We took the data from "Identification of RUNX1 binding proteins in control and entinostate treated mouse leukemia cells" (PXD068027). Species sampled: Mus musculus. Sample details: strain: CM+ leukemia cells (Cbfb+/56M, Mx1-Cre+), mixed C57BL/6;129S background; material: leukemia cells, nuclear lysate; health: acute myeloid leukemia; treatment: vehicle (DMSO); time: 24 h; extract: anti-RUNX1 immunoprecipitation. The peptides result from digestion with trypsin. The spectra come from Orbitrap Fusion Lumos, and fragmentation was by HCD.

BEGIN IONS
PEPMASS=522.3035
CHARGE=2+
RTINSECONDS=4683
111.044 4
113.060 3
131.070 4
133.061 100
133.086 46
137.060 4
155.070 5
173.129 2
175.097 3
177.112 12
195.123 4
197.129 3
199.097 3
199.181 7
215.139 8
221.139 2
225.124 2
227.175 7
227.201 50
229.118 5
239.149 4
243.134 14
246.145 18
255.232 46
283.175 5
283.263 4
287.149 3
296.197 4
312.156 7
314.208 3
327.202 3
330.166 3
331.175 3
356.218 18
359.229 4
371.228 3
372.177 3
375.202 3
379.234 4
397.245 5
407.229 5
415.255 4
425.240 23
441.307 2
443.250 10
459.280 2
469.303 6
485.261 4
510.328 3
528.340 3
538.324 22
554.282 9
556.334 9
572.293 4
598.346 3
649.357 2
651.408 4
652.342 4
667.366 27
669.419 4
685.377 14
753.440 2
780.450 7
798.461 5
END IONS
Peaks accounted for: 133.061 [y1 +N] | 246.145 [y2 +L] | 359.229 [y3 +L] | 243.134 [b2 +EL] | 330.166 [b3 +S] | 443.250 [b4 +I] | 556.334 [b5 +L] | 685.377 [b6 +E] | 798.461 [b7 +L] | 229.118 [y2-NH3] | 225.124 [b2-H2O] | 312.156 [b3-H2O] | 425.240 [b4-H2O] | 538.324 [b5-H2O] | 667.366 [b6-H2O] | 780.450 [b7-H2O] | 215.139 [a2] | 415.255 [a4] | 528.340 [a5] | 199.181 [internal-IL-CO] | 227.175 [internal-IL] | 296.197 [internal-LSI-H2O] | 314.208 [internal-LSI] | 356.218 [internal-ILE] | 469.303 [internal-ILEL]
Top candidate: ELSILELLN
Est. probability: 0.99
Mods: none; Elemental formula: C47H82N10O16; Theoretical neutral mass: 1042.5910 Da; Taxon: Mus musculus; Neutral mass: 1042.592 Da; Termini: one end was not made by the enzyme